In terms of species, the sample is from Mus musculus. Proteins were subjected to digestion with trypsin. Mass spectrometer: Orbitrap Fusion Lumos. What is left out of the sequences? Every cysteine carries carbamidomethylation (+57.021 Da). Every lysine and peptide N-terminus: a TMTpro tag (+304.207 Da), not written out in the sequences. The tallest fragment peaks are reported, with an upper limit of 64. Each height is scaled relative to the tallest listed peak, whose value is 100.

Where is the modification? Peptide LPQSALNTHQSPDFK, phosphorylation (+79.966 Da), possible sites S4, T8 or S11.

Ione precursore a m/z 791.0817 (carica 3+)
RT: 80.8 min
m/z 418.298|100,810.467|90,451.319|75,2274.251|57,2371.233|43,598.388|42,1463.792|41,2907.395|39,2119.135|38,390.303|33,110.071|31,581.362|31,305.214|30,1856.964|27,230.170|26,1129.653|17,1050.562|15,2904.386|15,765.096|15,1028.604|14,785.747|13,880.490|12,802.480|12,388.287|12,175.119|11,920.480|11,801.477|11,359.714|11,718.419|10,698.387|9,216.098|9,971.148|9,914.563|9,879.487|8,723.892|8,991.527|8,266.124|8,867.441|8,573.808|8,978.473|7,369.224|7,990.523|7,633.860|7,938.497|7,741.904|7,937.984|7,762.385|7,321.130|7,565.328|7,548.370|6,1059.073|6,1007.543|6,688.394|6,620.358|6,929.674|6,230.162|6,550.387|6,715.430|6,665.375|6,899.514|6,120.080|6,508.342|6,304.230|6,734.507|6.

Modification site S11, peptide LPQSALNTHQS(ph)PDFK. Take b9^2 at 633.860 and b8 at 1129.653: this evidence fits S11 and not T8. Putting the modification on S11 matches b5 at 801.477, b7 at 1028.604 and b8 at 1129.653; putting it on S4 does not.

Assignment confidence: 99%
Peak identities: b1 (418.298), y4 (810.467), y1 (451.319), precursor (2371.233), y2 (598.388), b11-H3PO4 (1463.792), a1 (390.303), Imm-H (110.071), y2-NH3 (581.362), whole tag (305.214), b8 (1129.653), b7 (1028.604), b5 (801.477), internal QS (216.098), b6 (914.563), y5-H3PO4 (879.487), internal HQ (266.124), b9^2 (633.860), y6-H3PO4 (1007.543), Imm-F (120.080)